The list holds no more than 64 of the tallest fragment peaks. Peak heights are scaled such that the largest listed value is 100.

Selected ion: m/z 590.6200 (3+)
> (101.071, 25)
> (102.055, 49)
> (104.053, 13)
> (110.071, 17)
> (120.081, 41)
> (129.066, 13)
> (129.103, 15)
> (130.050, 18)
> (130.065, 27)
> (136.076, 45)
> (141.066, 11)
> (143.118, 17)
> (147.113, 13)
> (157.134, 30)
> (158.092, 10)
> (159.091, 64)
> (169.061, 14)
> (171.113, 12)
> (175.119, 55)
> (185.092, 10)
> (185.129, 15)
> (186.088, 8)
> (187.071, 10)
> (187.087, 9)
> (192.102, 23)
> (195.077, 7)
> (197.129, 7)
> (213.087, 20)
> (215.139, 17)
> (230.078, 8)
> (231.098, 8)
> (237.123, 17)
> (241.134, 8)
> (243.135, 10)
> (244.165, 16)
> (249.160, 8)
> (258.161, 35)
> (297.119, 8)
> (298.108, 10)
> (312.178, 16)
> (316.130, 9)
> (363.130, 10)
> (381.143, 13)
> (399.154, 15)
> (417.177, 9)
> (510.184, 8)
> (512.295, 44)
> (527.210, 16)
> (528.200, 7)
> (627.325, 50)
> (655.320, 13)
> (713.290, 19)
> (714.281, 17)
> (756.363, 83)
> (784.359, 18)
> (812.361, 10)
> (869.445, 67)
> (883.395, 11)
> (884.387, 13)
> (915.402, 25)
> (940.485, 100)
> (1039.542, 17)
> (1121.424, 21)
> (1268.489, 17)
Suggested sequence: QGETEWVALEDSLHR
Est. probability: 99%
Other candidates: none
Mods: none
Precursor mass error: +0.1 ppm
Intensity explained: 66%
Protein: Molybdopterin molybdenumtransferase (moeA, O31703)
Neutral mass: 1768.838 Da
Peak assignments:
> (101.071, 25) a1
> (102.055, 49) imm(E)
> (104.053, 13) ?
> (110.071, 17) imm(H)
> (120.081, 41) ?
> (129.066, 13) ?
> (129.103, 15) ?
> (130.050, 18) ?
> (130.065, 27) ?
> (136.076, 45) ?
> (141.066, 11) ?
> (143.118, 17) VA-CO internal
> (147.113, 13) ?
> (157.134, 30) AL-CO internal
> (158.092, 10) a2
> (159.091, 64) imm(W)
> (169.061, 14) b2-NH3
> (171.113, 12) VA internal
> (175.119, 55) y1
> (185.092, 10) ?
> (185.129, 15) AL internal
> (186.088, 8) b2
> (187.071, 10) GE internal
> (187.087, 9) ?
> (192.102, 23) ?
> (195.077, 7) ?
> (197.129, 7) ?
> (213.087, 20) ET-H2O internal
> (215.139, 17) LE-CO internal
> (230.078, 8) ?
> (231.098, 8) ET internal
> (237.123, 17) ?
> (241.134, 8) ?
> (243.135, 10) LE internal
> (244.165, 16) ?
> (249.160, 8) ?
> (258.161, 35) ?
> (297.119, 8) b3-H2O
> (298.108, 10) b3-NH3
> (312.178, 16) y2
> (316.130, 9) EW internal
> (363.130, 10) ?
> (381.143, 13) ?
> (399.154, 15) b4-NH3
> (417.177, 9) TEW internal
> (510.184, 8) ?
> (512.295, 44) y4
> (527.210, 16) b5-H2O
> (528.200, 7) b5-NH3
> (627.325, 50) y5
> (655.320, 13) ?
> (713.290, 19) b6-H2O
> (714.281, 17) b6-NH3
> (756.363, 83) y6
> (784.359, 18) ?
> (812.361, 10) b7-H2O
> (869.445, 67) y7
> (883.395, 11) b8-H2O
> (884.387, 13) b8-NH3
> (915.402, 25) ?
> (940.485, 100) y8
> (1039.542, 17) y9
> (1121.424, 21) ?
> (1268.489, 17) ?

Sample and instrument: organism=Bacillus subtilis subsp. subtilis str. 168. The sample: strain: 168. The proteins underwent trypsin digestion. Spectra from Q Exactive.